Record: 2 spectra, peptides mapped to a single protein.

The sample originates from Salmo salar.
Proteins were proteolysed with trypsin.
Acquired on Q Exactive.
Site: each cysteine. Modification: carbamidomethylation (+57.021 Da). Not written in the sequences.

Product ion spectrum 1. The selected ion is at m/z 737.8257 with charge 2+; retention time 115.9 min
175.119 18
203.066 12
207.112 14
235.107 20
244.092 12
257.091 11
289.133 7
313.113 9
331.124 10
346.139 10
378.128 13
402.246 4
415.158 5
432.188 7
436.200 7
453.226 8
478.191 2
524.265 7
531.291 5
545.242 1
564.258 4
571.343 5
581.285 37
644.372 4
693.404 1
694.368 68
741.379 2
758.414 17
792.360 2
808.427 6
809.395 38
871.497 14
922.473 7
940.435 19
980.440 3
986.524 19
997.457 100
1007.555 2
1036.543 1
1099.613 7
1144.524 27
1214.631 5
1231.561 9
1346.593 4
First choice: GADSFGMDLGAFMR
Est. probability: 99%
Fragment matches: [(997.457, "y9"), (694.368, "y6"), (809.395, "y7"), (581.285, "y5"), (1144.524, "y10"), (235.107, "internal SF"), (940.435, "y8"), (175.119, "y1"), (207.112, "internal SF-CO"), (244.092, "b3"), (203.066, "internal DS"), (331.124, "b4"), (313.113, "b4-H2O"), (1231.561, "y11"), (453.226, "y3"), (524.265, "y4"), (436.200, "y3-NH3"), (289.133, "y2-NH3"), (564.258, "y5-NH3"), (1346.593, "y12"), (478.191, "b5")]

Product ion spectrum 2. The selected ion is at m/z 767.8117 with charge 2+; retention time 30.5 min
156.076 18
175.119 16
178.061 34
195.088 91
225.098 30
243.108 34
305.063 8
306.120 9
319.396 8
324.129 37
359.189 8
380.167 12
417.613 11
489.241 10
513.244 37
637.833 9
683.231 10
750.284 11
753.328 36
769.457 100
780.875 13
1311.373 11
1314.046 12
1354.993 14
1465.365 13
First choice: GHEEDDVPEFHSH
Est. probability: 99%
Fragment matches: [(195.088, "b2"), (324.129, "b3"), (753.328, "y6"), (243.108, "y2"), (225.098, "y2-H2O"), (156.076, "y1"), (380.167, "y3"), (683.231, "b6"), (306.120, "b3-H2O")]

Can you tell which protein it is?
Fibrinogen alpha chain (LOC106578169, A0A1S3N9Y0).

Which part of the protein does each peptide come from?
GADSFGMDLGAFMR (454-467), GHEEDDVPEFHSH (468-480).

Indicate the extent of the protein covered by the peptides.
Covered: 27 of 503 residues = 5%.